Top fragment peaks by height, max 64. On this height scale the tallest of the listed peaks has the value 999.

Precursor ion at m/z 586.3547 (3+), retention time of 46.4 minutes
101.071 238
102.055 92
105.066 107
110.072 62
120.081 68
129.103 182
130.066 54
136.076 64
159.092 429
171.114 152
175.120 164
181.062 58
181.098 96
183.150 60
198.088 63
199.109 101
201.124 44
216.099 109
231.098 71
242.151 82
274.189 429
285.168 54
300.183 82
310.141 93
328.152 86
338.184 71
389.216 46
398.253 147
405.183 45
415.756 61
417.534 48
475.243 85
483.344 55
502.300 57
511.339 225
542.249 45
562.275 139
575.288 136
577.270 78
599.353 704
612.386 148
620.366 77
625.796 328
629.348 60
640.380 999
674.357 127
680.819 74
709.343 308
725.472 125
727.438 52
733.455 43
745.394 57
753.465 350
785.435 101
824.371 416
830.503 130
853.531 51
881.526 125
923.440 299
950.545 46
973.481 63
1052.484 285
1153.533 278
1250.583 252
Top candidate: LKPTSSIVTPLSSSLVK (75%)
Ion assignments:
101.071 238 ?
102.055 92 ?
105.066 107 ?
110.072 62 ?
120.081 68 ?
129.103 182 y1-H2O
130.066 54 ?
136.076 64 ?
159.092 429 ?
171.114 152 ?
175.120 164 ?
181.062 58 ?
181.098 96 ?
183.150 60 ?
198.088 63 ?
199.109 101 ?
201.124 44 ?
216.099 109 ?
231.098 71 ?
242.151 82 ?
274.189 429 ?
285.168 54 ?
300.183 82 ?
310.141 93 ?
328.152 86 ?
338.184 71 ?
389.216 46 ?
398.253 147 ?
405.183 45 ?
415.756 61 y8 2+
417.534 48 ?
475.243 85 ?
483.344 55 ?
502.300 57 ?
511.339 225 ?
542.249 45 ?
562.275 139 ?
575.288 136 ?
577.270 78 ?
599.353 704 ?
612.386 148 ?
620.366 77 y6
625.796 328 ?
629.348 60 ?
640.380 999 ?
674.357 127 ?
680.819 74 ?
709.343 308 ?
725.472 125 ?
727.438 52 b7
733.455 43 y7
745.394 57 ?
753.465 350 ?
785.435 101 ?
824.371 416 ?
830.503 130 y8
853.531 51 ?
881.526 125 ?
923.440 299 ?
950.545 46 ?
973.481 63 ?
1052.484 285 ?
1153.533 278 ?
1250.583 252 ?

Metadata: The sample under study is from Saccharomyces cerevisiae. Sample details: material: mitochondria; genotype: fmp40 deletion; method: Orbitrap Exploris 480, DDA positive mode. For digestion, trypsin was used. Which fragmentation method? HCD.